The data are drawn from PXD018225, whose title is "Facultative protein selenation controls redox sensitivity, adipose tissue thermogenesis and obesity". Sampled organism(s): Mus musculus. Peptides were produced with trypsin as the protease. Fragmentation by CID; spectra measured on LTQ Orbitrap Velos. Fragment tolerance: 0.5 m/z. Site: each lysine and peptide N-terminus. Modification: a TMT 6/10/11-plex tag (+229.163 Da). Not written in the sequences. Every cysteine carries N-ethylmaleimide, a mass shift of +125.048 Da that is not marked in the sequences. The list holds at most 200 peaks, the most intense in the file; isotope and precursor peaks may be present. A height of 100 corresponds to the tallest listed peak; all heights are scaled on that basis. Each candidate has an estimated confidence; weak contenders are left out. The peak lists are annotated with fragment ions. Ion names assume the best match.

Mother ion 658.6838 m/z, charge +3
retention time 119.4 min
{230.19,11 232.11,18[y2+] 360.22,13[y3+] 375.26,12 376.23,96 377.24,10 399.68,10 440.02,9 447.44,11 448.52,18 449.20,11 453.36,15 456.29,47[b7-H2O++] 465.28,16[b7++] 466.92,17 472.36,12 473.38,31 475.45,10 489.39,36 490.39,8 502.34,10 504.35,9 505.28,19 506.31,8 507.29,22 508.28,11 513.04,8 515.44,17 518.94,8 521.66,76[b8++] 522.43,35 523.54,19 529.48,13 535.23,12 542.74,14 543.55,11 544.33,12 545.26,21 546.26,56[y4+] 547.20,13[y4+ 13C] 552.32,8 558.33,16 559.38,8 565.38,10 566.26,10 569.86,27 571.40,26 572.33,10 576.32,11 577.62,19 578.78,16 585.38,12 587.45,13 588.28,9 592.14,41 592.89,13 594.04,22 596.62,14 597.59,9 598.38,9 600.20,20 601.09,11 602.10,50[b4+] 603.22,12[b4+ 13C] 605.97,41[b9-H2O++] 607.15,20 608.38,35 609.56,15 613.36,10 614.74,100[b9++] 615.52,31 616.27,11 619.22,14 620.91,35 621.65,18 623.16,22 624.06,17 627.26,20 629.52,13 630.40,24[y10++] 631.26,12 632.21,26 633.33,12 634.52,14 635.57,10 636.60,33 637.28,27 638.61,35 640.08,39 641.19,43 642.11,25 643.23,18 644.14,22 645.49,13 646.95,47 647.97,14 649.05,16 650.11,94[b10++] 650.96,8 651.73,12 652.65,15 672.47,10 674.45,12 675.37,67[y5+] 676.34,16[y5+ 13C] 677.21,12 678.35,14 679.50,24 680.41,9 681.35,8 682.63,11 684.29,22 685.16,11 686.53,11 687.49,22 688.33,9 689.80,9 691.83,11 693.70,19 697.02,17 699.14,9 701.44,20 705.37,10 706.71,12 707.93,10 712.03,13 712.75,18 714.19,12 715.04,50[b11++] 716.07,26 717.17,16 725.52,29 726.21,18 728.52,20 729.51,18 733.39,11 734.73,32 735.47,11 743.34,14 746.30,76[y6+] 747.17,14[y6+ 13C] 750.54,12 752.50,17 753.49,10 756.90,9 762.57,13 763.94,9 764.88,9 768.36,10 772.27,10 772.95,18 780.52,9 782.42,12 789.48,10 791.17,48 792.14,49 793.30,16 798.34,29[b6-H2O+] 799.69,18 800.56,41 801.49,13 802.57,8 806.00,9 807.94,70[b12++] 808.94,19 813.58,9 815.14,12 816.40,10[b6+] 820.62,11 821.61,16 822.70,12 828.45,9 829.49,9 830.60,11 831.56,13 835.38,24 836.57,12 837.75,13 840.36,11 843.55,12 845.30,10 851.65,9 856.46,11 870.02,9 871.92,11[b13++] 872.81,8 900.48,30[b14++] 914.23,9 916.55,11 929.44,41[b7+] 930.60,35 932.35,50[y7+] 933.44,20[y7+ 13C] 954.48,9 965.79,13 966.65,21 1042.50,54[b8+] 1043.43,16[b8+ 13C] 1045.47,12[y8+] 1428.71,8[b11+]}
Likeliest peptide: ADADLTLLWAEWQGR (99%)
PTMs: only the fixed ones
Molecular formula: C87[13C]4H137N22[15N]O26
Intensity explained: 29%
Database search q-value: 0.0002
Protein: Dehydrogenase/reductase SDR family member 7 (Dhrs7, Q9CXR1)
Order not shown by the fragments: A1-D4